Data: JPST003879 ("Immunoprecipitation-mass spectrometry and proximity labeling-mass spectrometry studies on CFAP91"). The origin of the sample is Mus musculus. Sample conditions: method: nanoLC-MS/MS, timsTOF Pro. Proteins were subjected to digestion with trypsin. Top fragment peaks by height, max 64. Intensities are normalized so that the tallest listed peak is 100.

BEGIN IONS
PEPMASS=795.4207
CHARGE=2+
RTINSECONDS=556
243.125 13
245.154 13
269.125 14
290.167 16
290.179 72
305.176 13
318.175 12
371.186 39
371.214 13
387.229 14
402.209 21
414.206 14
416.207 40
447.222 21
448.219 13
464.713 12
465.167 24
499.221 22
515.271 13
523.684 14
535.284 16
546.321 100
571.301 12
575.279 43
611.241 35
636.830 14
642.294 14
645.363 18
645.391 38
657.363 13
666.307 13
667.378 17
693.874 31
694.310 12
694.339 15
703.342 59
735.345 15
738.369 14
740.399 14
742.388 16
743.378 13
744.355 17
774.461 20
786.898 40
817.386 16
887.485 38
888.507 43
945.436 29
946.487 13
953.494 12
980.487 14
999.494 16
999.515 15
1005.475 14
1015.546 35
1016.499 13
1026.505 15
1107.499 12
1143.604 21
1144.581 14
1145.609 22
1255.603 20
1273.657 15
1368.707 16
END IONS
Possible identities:
#1 GLTGPIGPPGPAGANGEK	tentative, 60%
Measured neutral mass: 1588.827 Da
Interpreted peaks: 575.279: y6; 786.898: precursor-17^2; 1015.546: b12; 1143.604: b14; 447.222: y4; 743.378: y8